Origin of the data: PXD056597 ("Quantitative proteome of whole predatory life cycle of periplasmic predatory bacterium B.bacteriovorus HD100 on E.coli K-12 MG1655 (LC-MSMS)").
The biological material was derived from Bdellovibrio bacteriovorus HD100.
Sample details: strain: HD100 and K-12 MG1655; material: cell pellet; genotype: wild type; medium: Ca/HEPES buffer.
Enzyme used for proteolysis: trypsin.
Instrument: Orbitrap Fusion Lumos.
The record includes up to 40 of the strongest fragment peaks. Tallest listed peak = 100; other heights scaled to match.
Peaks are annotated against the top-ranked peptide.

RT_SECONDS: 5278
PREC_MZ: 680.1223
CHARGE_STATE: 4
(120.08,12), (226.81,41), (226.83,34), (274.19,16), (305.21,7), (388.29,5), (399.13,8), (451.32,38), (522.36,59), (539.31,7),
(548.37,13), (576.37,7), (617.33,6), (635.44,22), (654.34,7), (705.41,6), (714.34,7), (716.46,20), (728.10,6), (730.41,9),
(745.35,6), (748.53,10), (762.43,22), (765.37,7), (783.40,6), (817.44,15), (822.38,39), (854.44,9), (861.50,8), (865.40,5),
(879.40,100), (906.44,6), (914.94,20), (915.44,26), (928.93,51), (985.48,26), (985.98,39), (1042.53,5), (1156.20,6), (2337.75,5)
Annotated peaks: y1 451.32, y2 522.36, y3 635.44, y4 748.53, b2 539.31, b3 654.34, b9++ 714.34, b11++ 822.38, b12++ 879.40, b13++ 928.93, b14++ 985.48, b4-H2O 765.37, immonium F 120.08, intact tag 305.21, b14++ M+1 985.98
Suggested sequence: [TMTpro]-FSDEEMREVTDNVLLIAK[TMTpro]
Match confidence: very high, 99%
Modified residues: a TMTpro tag on the N-terminus and a TMTpro tag on K18; Molecular formula: C107[13C]14H199N25[15N]4O38S; Precursor error: -0.1 ppm; Explained intensity: 58%; Backbone bonds with an ion: 10 of 17; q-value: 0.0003; Source protein: Type I restriction enzyme endonuclease subunit (hsdR, Q6MH63); Position in protein: 1053-1070; Organism: Bdellovibrio bacteriovorus; Precursor neutral mass: 2716.460 Da; Stretches of unproven order: F1-S2, E4-V9, T10-D11